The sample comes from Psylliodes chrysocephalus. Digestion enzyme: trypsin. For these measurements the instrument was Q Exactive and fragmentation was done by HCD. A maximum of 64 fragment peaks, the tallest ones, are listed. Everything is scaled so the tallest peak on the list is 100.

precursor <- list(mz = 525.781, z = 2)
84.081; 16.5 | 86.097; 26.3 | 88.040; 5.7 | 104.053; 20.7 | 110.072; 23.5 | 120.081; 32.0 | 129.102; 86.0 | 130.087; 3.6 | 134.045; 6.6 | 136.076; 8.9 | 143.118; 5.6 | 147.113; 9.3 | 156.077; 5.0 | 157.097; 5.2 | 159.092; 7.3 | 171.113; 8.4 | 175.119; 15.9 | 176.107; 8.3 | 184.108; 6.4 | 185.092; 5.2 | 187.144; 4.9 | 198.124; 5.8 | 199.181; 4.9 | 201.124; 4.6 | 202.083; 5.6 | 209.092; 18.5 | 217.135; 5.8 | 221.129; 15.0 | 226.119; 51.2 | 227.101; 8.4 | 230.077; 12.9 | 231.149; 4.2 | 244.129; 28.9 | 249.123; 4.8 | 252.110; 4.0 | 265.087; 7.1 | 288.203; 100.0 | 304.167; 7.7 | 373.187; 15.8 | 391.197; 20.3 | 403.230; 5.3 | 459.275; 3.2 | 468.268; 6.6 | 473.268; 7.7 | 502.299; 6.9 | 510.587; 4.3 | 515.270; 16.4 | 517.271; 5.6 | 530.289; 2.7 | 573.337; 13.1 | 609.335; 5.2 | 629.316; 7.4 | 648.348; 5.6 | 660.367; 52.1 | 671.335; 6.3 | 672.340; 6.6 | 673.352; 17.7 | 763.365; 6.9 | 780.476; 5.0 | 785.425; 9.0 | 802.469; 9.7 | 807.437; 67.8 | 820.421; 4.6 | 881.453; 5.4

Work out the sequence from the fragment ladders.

Neutral mass 1049.547 Da (precursor m/z 525.781, 2+).

y series | from C-terminus | start H2O + H+ (19.018):
y1 175.119: +156.101 = R
y2 288.203: +113.084 = L/I
y3 403.230: +115.027 = D
y4 502.299: +99.069 = V
y5 573.337: +71.038 = A
y6 660.367: +87.030 = S
y7 807.437: +147.070 = F
The gap from the last y ion to the whole peptide (MH+) is 243.12, which corresponds to possibly D + K, or G + W, or R + S (order not shown)

b series read N-terminus first; origin at a proton (1.007):
b2 244.129: +243.122 = possibly D + K, or R + S (order not shown)
b3 391.197: +147.068 = F
b? 763.365: +372.168 = possibly W + W
The last b ion falls 269.18 short of MH+ minus water, which corresponds to possibly L/I + R (order not shown)

Putting the steps together: (243.122 Da)FSAVDLR. This is not a full sequence. I and L are not distinguished.

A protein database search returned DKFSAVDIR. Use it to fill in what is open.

DK weighs 243.122, for the gap of 243.122.
Peptide mass: 1049.551 Da (calculated).

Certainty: confident, 99%
Assigned peaks:
84.081: imm(K-NH3)
86.097: imm(L/I)
88.040: a1
120.081: imm(F)
143.118: int(AV-CO)
171.113: int(AV)
175.119: y1
226.119: b2-H2O
227.101: b2-NH3
244.129: b2
288.203: y2
373.187: b3-H2O
391.197: b3
403.230: y3
468.268: y8(2+)
502.299: y4
517.271: precursor-NH3(2+)
573.337: y5
660.367: y6
763.365: b7
807.437: y7